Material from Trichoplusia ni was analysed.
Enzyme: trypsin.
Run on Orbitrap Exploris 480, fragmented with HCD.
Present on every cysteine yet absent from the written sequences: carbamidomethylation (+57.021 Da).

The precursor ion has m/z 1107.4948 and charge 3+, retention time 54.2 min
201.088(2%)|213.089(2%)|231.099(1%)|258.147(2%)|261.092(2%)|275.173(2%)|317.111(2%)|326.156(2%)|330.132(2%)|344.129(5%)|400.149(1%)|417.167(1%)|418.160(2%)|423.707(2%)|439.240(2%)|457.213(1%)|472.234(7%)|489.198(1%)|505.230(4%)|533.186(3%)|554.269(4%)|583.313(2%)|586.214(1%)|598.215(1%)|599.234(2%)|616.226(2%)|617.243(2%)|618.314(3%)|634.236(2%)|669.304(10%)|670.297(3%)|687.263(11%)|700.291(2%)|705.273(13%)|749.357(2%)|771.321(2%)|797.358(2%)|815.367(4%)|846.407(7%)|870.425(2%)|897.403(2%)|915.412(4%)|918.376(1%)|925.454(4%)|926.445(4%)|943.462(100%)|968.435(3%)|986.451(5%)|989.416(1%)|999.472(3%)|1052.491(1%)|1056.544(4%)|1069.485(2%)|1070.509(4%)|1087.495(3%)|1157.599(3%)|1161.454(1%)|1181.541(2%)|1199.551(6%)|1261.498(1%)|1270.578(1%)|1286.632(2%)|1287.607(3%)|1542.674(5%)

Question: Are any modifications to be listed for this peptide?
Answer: No modification to report.

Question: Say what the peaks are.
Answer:
275.173 y2 +QK
505.230 y4 +DD
618.314 y5 +I
749.357 y6 +M
846.407 y7 +P
423.707 y7++
943.462 y8 +P
472.234 y8++
1056.544 y9 +I
1157.599 y10 +T
1286.632 y11 +E
418.160 b5
533.186 b6 +D
634.236 b7 +T
705.273 b8 +A
915.412 b10 +PL
986.451 b11 +A
1087.495 b12 +T
258.147 y2-NH3
925.454 y8-H2O
926.445 y8-NH3
400.149 b5-H2O
616.226 b7-H2O
687.263 b8-H2O
897.403 b10-H2O
968.435 b11-H2O
1069.485 b12-H2O
201.088 internal AE
213.089 internal TE-H2O
231.099 internal TE
261.092 internal EM
317.111 internal DGGS
326.156 internal PPM
330.132 internal EEA
417.167 internal EGTE
439.240 internal IPPM
457.213 internal PMID
554.269 internal PPMID
583.313 internal PLATAE

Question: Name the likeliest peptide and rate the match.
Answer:
1. TDGGSDTAPLATAEGTEEAEMETIPPMIDDQK | near certain, 99%

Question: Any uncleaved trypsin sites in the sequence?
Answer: None present.

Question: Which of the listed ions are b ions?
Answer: b5, b6, b7, b8, b10, b11 and b12.

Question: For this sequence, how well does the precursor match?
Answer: Theoretical m/z 1107.4938; mass error +0.9 ppm.

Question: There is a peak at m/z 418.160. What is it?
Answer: At m/z 418.160 the ion is b5, which denotes the first 5 residues (TDGGS), charge 1+.